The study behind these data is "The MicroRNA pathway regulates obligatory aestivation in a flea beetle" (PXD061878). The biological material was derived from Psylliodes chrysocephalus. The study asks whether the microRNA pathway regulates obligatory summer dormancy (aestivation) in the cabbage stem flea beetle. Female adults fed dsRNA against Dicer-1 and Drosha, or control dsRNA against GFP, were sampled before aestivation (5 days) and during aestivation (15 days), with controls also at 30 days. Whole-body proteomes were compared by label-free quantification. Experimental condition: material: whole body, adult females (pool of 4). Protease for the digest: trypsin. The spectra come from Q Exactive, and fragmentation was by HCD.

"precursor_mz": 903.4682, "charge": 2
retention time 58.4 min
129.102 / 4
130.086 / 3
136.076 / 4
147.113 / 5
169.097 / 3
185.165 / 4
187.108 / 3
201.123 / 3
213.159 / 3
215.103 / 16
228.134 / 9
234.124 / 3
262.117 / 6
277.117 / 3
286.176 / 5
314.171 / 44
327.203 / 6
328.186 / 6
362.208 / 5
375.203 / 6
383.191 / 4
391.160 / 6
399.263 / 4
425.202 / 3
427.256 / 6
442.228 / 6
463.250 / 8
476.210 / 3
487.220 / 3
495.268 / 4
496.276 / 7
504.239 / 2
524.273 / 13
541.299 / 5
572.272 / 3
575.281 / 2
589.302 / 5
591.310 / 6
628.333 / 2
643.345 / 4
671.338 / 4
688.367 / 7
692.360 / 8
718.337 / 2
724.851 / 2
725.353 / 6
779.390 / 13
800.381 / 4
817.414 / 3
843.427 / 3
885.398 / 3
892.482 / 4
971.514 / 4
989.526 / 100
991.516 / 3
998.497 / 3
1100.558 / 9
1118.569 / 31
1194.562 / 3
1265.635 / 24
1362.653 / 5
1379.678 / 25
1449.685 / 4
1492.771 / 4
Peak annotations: {"y_1-H2O": 129.102, "y_1-NH3": 130.086, "y_1": 147.113, "int. VL-CO": 185.165, "a_2": 187.108, "int. LS": 201.123, "int. VL": 213.159, "b_2": 215.103, "int. LN": 228.134, "int. NF-CO": 234.124, "int. NF": 262.117, "int. FE": 277.117, "a_3": 286.176, "b_3": 314.171, "int. VLN": 327.203, "int. DVL": 328.186, "y_3": 362.208, "int. LNF": 375.203, "int. NFE": 391.160, "a_4": 399.263, "b_4": 427.256, "int. DVLN": 442.228, "y_4": 463.250, "y_9^2": 495.268, "b_5-NH3": 524.273, "b_5": 541.299, "y_5": 591.310, "int. PLSTQT": 628.333, "b_6-NH3": 671.338, "b_6": 688.367, "y_6": 692.360, "y_7": 779.390, "b_7-NH3": 800.381, "b_7": 817.414, "y_8": 892.482, "y_9-H2O": 971.514, "y_9": 989.526, "y_10-H2O": 1100.558, "y_10": 1118.569, "y_11": 1265.635, "y_12-NH3": 1362.653, "y_12": 1379.678, "y_13": 1492.771}
First choice: VDVLNFEPLSTQTSQK
Reliability: near certain
Mods: none
Formula: C79H128N20O28
Calculated monoisotopic mass: 1804.9207 Da
Precursor mass error: +0.6 ppm
Matched intensity: 86%
Backbone bonds with an ion: 13 of 15
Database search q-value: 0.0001
Organism: Psylliodes chrysocephalus